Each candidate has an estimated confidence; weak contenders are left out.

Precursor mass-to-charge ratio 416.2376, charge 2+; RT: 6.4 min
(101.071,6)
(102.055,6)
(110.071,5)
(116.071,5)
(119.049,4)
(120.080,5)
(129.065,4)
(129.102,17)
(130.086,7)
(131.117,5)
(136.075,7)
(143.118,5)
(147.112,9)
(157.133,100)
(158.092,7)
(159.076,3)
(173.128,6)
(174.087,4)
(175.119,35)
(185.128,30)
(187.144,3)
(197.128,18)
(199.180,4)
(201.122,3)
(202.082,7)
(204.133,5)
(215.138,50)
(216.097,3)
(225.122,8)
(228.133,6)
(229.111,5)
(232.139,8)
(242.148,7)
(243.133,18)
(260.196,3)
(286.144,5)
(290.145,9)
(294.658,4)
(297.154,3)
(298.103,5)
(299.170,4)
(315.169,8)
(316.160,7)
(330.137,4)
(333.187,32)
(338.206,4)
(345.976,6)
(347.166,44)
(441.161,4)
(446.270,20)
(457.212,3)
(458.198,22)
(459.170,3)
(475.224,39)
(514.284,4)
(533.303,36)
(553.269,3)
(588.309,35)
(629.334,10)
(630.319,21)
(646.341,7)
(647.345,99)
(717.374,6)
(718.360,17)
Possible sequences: {"ALNSITGR": "high, 99%"}
Molecular formula: C34H62N12O12; Calculated mass: 830.4610 Da; Backbone bonds with an ion: 6 of 7; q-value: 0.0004; Precursor neutral mass: 830.461 Da
Assignments:
157.133,a2
647.345,y6
215.138,internal-IT
533.303,y5
175.119,y1
333.187,y3
185.128,b2
630.319,y6-NH3
446.270,y4
197.128,internal-IT-H2O
629.334,y6-H2O
315.169,y6-H2O++
232.139,y2
158.092,y1-NH3
202.082,internal-NS
316.160,y3-NH3
173.128,internal-SI-CO
228.133,internal-LN
299.170,b3
174.087,internal-NS-CO
201.122,internal-SI
187.144,internal-IT-CO
159.076,internal-TG

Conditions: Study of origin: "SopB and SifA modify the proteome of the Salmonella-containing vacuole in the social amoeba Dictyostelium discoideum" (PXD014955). Organisms in this study: Dictyostelium discoideum and Salmonella enterica subsp. enterica serovar Typhimurium str. 14028S. Sample details: fraction: gel slice 3. The peptides come from proteins digested with trypsin. Spectra were recorded on Q Exactive using HCD fragmentation.